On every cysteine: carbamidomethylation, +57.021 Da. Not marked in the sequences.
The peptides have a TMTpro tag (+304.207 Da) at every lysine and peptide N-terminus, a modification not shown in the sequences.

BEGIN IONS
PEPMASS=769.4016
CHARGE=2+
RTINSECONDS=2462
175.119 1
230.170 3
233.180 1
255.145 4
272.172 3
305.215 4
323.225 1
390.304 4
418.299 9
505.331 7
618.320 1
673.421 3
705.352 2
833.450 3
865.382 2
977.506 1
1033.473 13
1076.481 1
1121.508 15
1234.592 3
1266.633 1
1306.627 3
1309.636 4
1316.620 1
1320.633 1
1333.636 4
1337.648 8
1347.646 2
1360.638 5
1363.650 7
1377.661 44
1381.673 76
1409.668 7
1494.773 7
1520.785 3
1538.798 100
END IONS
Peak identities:
y(1) 175.119
y(2) 272.172
y(6) 618.320
y(7) 705.352
y(8) 865.382
y(10) 1033.473
b(1) 418.299
b(2) 505.331
b(4) 673.421
b(5) 833.450
b(7) 977.506
b(10) 1266.633
y(2)-NH3 255.145
a(1) 390.304
cleaved tag 305.215
Best match: LSPACSGTSTPR
Est. probability: 90%
Modified residues: only the fixed ones
Molecular formula: C57[13C]7H109N17[15N]2O22S
Intensity explained: 16%
Organism: Rattus norvegicus
Stretches of unproven order: P3-A4, T8-T10

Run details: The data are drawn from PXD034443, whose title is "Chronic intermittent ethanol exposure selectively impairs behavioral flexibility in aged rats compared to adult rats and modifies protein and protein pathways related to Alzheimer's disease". Organism: Rattus norvegicus. The sample: material: hippocampus; time: young adult (8 weeks old at start); tmt mix: ethanol gavage and water gavage rats; fraction: 4. The digestion used trypsin. The instrument in this experiment was Q Exactive HF.